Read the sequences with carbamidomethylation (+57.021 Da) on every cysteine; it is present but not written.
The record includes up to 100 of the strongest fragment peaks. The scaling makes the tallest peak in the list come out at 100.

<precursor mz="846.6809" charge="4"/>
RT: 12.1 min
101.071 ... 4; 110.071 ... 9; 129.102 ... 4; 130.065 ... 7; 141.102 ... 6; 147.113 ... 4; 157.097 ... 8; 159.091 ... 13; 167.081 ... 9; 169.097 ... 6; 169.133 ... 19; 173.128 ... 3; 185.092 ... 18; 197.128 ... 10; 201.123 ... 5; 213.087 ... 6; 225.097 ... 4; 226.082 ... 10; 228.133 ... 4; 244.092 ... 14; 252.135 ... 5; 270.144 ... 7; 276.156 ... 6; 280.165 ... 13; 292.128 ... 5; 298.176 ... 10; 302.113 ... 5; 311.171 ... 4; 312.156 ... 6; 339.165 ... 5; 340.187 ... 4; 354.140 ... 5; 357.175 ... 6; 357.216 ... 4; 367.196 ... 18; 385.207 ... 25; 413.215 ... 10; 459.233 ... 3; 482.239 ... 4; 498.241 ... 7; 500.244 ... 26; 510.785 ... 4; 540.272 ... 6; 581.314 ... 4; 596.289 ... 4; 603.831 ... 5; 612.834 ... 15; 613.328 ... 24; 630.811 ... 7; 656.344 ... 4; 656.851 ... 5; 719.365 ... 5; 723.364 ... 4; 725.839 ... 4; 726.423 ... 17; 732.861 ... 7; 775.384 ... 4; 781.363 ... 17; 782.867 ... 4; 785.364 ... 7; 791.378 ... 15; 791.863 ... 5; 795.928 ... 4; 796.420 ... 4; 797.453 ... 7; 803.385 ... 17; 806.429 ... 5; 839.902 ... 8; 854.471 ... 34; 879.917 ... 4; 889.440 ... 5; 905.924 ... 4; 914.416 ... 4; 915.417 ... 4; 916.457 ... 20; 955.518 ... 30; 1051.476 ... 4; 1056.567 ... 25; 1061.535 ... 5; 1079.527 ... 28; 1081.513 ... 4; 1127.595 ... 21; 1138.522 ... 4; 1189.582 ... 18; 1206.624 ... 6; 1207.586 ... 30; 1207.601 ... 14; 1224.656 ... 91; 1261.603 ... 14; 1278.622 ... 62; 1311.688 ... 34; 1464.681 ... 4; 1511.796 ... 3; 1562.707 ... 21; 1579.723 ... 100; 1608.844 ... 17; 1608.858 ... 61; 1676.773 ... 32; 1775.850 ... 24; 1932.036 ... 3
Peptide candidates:
1. ENIATHHLYQAWDPVPSLSPATTGALISHEK | 0.99
Modifications: none
Molecular formula: C152H231N41O47
Monoisotopic mass: 3382.6946 Da
Error: -0.0 ppm
Share of listed intensity explained: 86%
Bonds covered: 25 of 30
Observed mass: 3382.694 Da
Ions assigned: 147.113 y1; 276.156 y2; 413.215 y3; 500.244 y4; 613.328 y5; 726.423 y6; 797.453 y7; 854.471 y8; 955.518 y9; 1056.567 y10; 1127.595 y11; 1224.656 y12; 612.834 y12(2+); 1311.688 y13; 656.344 y13(2+); 1511.796 y15; 1608.858 y16; 244.092 b2; 357.175 b3; 803.385 b7; 916.457 b8; 1079.527 b9; 540.272 b9(2+); 1207.586 b10; 1278.622 b11; 1464.681 b12; 732.861 b12(2+); 1579.723 b13; 1676.773 b14; 1775.850 b15; 129.102 y1-H2O; 482.239 y4-H2O; 1206.624 y12-H2O; 603.831 y12-H2O(2+); 795.928 y16-H2O(2+); 796.420 y16-NH3(2+); 226.082 b2-H2O; 339.165 b3-H2O; 785.364 b7-H2O; 1189.582 b10-H2O; 1261.603 b11-NH3; 630.811 b11-H2O(2+); 1562.707 b13-NH3; 781.363 b13-H2O(2+); 879.917 b15-NH3(2+); 775.384 a7; 141.102 internal PA-CO; 157.097 internal PS-CO; 167.081 internal PS-H2O; 169.097 internal PA; 169.133 internal PV-CO; 173.128 internal SL-CO; 185.092 internal PS; 197.128 internal PV; 201.123 internal SL; 213.087 internal DP; 225.097 internal SH; 228.133 internal NI; 252.135 internal PAT-H2O; 270.144 internal PAT; 280.165 internal PSL-H2O; 292.128 internal YQ; 298.176 internal PSL; 302.113 internal WD; 312.156 internal DPV; 354.140 internal SHE; 385.207 internal PSLS; 101.071 imm. Q; 110.071 imm. H; 159.091 imm. W; 656.851 y13(2+) M+1

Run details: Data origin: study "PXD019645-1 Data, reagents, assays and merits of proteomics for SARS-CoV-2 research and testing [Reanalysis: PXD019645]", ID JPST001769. The proteins were cleaved with trypsin. The mass spectrometer was Orbitrap Fusion Lumos.